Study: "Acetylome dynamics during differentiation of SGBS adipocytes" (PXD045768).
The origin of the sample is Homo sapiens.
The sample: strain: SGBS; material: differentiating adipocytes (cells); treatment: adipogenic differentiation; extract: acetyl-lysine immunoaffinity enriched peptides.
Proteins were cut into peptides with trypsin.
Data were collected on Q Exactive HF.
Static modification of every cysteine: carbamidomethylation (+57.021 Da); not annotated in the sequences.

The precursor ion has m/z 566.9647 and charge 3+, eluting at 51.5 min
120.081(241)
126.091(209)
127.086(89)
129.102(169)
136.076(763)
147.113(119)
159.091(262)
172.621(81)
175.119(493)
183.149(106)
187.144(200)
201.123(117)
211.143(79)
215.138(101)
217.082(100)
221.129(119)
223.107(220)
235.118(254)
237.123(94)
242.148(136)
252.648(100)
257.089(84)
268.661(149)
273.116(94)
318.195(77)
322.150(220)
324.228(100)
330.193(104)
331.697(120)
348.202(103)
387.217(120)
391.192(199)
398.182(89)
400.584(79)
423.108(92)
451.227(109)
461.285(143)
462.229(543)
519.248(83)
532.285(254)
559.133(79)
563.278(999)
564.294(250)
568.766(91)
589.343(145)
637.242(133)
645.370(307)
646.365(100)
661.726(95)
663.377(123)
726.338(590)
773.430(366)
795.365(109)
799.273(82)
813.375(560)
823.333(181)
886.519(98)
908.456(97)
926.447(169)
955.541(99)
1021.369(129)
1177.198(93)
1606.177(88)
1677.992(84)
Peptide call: SPHPLLQLSYTATDR
P(correct): 99%
PTMs: none; Elemental formula: C75H119N21O24; Theoretical neutral mass: 1697.8737 Da; Explained intensity: 64%; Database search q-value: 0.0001; Taxon: Homo sapiens; Precursor neutral mass: 1697.872 Da; Order not shown by the fragments: S1-H3, P4-L5, T13-D14
Labelled peaks: 563.278: y5, 136.076: Y immonium, 726.338: y6, 813.375: y7, 462.229: y4, 175.119: y1, 773.430: b7, 645.370: b6, 235.118: internal PH, 532.285: b5, 223.107: y4-17(2+), 322.150: b3, 391.192: y3, 926.447: y8, 461.285: internal HPLL, 242.148: internal LQ, 387.217: b7(2+), 201.123: internal LS, 795.365: y7-18, 183.149: internal PL-28, 348.202: internal HPL, 324.228: internal PLL, 217.082: internal TD, 955.541: b9-18, 886.519: b8, 908.456: y8-18, 273.116: y2-17, 398.182: y7-18(2+), 519.248: y9-17(2+), 211.143: internal PL